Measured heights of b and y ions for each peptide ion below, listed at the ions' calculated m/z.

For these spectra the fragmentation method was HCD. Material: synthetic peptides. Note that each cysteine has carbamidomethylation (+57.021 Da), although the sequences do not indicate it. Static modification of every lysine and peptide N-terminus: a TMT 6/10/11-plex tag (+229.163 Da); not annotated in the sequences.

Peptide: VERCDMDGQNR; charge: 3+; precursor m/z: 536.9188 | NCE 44
• 175.12:58 <y1>
• 289.16:9 <y2>
• 307.69:16 <b3^2>
• 329.24:17 <b1>
• 387.71:9 <b4^2>
• 445.22:72 <b5^2>
• 458.28:19 <b2>
• 474.24:100 <y4>
• 510.74:10 <b6^2>
• 568.26:57 <b7^2>
• 589.27:28 <y5>
• 596.77:16 <b8^2>
• 660.80:13 <b9^2>
• 717.82:15 <b10^2>
• 720.31:31 <y6>
• 835.34:10 <y7>
• 995.37:13 <y8>

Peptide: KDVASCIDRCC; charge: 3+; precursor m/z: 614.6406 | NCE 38
• 179.05:12 <y1>
• 294.22:5 <b1^2>
• 339.08:11 <y2>
• 351.73:100 <b2^2>
• 401.27:16 <b3^2>
• 436.78:11 <b4^2>
• 480.30:8 <b5^2>
• 495.18:22 <y3>
• 560.32:15 <b6^2>
• 610.21:4 <y4>
• 616.86:4 <b7^2>
• 674.37:14 <b8^2>
• 702.46:2 <b2>
• 723.29:3 <y5>
• 883.32:3 <y6>
• 970.35:5 <y7>
• 1041.39:6 <y8>
• 1140.46:7 <y9>
• 1255.49:2 <y10>

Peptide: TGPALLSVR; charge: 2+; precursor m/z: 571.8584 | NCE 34
• 175.12:100 <y1>
• 274.19:8 <y2>
• 331.22:39 <b1>
• 361.22:7 <y3>
• 378.24:1 <y7^2>
• 388.24:17 <b2>
• 474.30:5 <y4>
• 485.29:1 <b3>
• 556.33:22 <b4>
• 587.39:2 <y5>
• 658.42:1 <y6>
• 669.41:29 <b5>
• 755.48:9 <y7>
• 782.50:14 <b6>
• 812.50:20 <y8>
• 869.53:16 <b7>
• 968.60:8 <b8>

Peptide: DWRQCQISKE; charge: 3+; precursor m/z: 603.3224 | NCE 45
• 148.06:4 <y1>
• 344.19:17 <b3^2>
• 345.20:100 <b1>
• 408.22:4 <b4^2>
• 488.24:7 <b5^2>
• 497.27:3 <y6^2>
• 505.32:19 <y2>
• 531.28:24 <b2>
• 552.27:16 <b6^2>
• 592.35:59 <y3>
• 608.81:4 <b7^2>
• 639.35:4 <y8^2>
• 652.32:5 <b8^2>
• 687.38:11 <b3>
• 705.43:17 <y4>
• 732.38:31 <y9^2>
• 833.49:6 <y5>
• 975.47:4 <b5>
• 993.52:3 <y6>
• 1103.53:3 <b6>

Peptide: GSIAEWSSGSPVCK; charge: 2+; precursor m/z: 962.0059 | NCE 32
• 287.19:14 <b1>
• 374.22:35 <b2>
• 376.28:37 <y1>
• 487.31:47 <b3>
• 536.31:57 <y2>
• 558.34:48 <b4>
• 635.37:4 <y3>
• 687.39:100 <b5>
• 732.43:86 <y4>
• 819.46:18 <y5>
• 873.47:38 <b6>
• 876.48:28 <y6>
• 960.50:26 <b7>
• 1047.53:13 <b8>
• 1050.55:51 <y8>
• 1104.55:14 <b9>
• 1191.58:37 <b10>
• 1236.62:40 <y9>
• 1365.67:17 <y10>
• 1387.71:11 <b12>
• 1436.70:22 <y11>
• 1547.74:5 <b13>
• 1549.79:4 <y12>
• 1636.82:3 <y13>

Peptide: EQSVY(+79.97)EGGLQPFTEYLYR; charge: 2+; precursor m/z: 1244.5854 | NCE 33
• 175.12:30 <y1>
• 338.18:11 <y2>
• 359.21:52 <b1>
• 451.27:11 <y3>
• 487.27:40 <b2>
• 574.30:32 <b3>
• 614.33:34 <y4>
• 673.37:44 <b4>
• 743.37:11 <y5>
• 844.42:13 <y6>
• 916.40:19 <b5>
• 1045.44:26 <b6>
• 1088.54:100 <y8>
• 1102.47:8 <b7>
• 1159.49:13 <b8>
• 1216.60:21 <y9>
• 1272.57:23 <b9>
• 1329.68:6 <y10>
• 1386.71:11 <y11>
• 1400.63:55 <b10>
• 1443.73:27 <y12>
• 1572.77:12 <y13>
• 1644.75:5 <b12>
• 1815.80:9 <y14>
• 1914.87:5 <y15>

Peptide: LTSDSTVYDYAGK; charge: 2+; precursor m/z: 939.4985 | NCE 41
• 343.25:100 <b1>
• 376.28:64 <y1>
• 433.30:69 <y2>
• 444.30:24 <b2>
• 504.33:43 <y3>
• 531.33:16 <b3>
• 646.36:95 <b4>
• 667.40:60 <y4>
• 733.39:35 <b5>
• 782.42:16 <y5>
• 834.44:50 <b6>
• 933.51:20 <b7>
• 945.49:21 <y6>
• 1044.56:5 <y7>
• 1096.57:9 <b8>
• 1211.60:28 <b9>
• 1232.64:7 <y9>

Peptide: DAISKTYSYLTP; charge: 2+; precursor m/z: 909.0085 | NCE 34
• 116.07:9 <y1>
• 217.12:13 <y2>
• 345.20:15 <b1>
• 416.23:10 <b2>
• 529.32:10 <b3>
• 537.83:11 <b6^2>
• 616.35:3 <b4>
• 619.36:26 <b7^2>
• 662.88:69 <b8^2>
• 744.41:100 <b9^2>
• 800.95:95 <b10^2>
• 851.48:69 <b11^2>
• 973.61:2 <b5>
• 1074.66:1 <b6>
• 1237.72:2 <b7>
• 1288.70:1 <y9>
• 1324.75:3 <b8>
• 1472.82:1 <y11>
• 1487.81:2 <b9>
• 1600.90:1 <b10>

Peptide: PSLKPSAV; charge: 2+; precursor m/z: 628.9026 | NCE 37
• 373.21:14 <y4>
• 414.26:21 <b2>
• 442.80:100 <b4^2>
• 491.33:3 <b5^2>
• 527.34:25 <b3>
• 534.84:34 <b6^2>
• 570.36:40 <b7^2>
• 730.47:52 <y5>
• 843.55:8 <y6>
• 884.60:11 <b4>
• 930.58:8 <y7>

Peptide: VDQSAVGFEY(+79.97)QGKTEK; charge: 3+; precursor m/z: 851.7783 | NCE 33
• 329.24:30 <b1>
• 376.28:50 <y1>
• 444.27:100 <b2>
• 482.32:13 <y4^2>
• 505.32:15 <y2>
• 510.83:25 <y5^2>
• 572.32:12 <b3>
• 574.86:17 <y6^2>
• 606.37:29 <y3>
• 659.36:23 <b4>
• 696.37:36 <y7^2>
• 730.39:32 <b5>
• 829.46:52 <b6>
• 834.43:23 <y9^2>
• 862.94:61 <y10^2>
• 886.48:20 <b7>
• 912.47:35 <y11^2>
• 947.99:17 <y12^2>
• 974.48:10 <b13^2>
• 991.51:21 <y13^2>
• 1020.65:12 <y5>
• 1033.55:11 <b8>
• 1055.53:12 <y14^2>
• 1089.53:18 <b15^2>
• 1113.05:23 <y15^2>
• 1162.59:31 <b9>

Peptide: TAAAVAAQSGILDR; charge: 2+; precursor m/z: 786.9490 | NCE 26
• 175.12:100 <y1>
• 331.22:33 <b1>
• 402.26:33 <b2>
• 473.29:33 <b3>
• 544.33:33 <b4>
• 643.40:33 <b5>
• 930.50:33 <y9>
• 1398.78:33 <b13>

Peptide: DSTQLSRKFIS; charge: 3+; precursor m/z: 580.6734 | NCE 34
• 345.20:67 <b1>
• 509.28:33 <b7^2>
• 533.28:33 <b3>
• 661.34:83 <b4>
• 698.41:100 <y10^2>
• 723.46:33 <y4>
• 774.42:33 <b5>